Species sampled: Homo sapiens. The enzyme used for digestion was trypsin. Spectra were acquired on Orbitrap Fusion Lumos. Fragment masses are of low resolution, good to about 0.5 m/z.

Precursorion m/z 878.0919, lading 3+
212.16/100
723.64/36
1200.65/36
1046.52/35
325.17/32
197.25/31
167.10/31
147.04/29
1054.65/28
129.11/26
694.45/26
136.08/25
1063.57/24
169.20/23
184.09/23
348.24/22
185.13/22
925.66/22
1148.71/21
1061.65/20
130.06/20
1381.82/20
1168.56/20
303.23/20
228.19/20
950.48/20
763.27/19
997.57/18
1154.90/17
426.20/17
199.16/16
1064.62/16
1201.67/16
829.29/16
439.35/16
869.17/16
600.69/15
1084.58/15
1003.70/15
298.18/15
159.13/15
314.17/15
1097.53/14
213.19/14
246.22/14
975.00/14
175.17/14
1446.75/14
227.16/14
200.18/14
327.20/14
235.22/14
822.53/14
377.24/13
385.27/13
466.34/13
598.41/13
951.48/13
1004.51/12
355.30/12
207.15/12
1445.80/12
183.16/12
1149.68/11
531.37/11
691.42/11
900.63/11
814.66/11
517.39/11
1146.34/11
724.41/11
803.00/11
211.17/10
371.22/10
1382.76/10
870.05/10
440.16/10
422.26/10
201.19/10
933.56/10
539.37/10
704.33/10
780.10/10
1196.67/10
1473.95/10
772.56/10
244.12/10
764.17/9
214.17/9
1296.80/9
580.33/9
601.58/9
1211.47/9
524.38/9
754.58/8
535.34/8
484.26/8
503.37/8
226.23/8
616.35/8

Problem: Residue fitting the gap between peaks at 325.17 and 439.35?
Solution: The spacing comes out at 114.18. That corresponds to asparagine (N), residue mass 114.04.

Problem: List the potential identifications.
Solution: PNLNSTGVNMMSSVHLQQNNYGVK - 0.98

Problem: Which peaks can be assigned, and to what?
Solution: 212.16: b2 | 1200.65: y10 | 1046.52: y9-NH3 | 325.17: b3 | 147.04: y1 | 129.11: y1-H2O | 694.45: y6 | 136.08: imm Y | 1063.57: y9 | 184.09: a2 | 925.66: y16++ | 303.23: y3 | 228.19: y2-H2O | 950.48: y8 | 1064.62: y9 isotope | 1201.67: y10 isotope | 439.35: b4 | 1003.70: y18++ | 1097.53: y20++ | 246.22: y2 | 975.00: y17++ | 822.53: y7 | 466.34: y4 | 951.48: y8 isotope | 803.00: y14++ | 422.26: b4-NH3 | 580.33: y5

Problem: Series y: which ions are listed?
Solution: y1, y2, y3, y4, y5, y6, y7, y8, y9, y10, y14, y16, y17, y18 and y20.

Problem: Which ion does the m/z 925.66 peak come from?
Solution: mz=925.66; ion=y16++; description=the last 16 residues (NMMSSVHLQQNNYGVK), charge 2+

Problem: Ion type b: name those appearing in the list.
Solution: b2, b3 and b4.

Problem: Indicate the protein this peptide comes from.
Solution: Activity-dependent neuroprotector homeobox protein (ADNP, Q9H2P0), residues 312 to 335.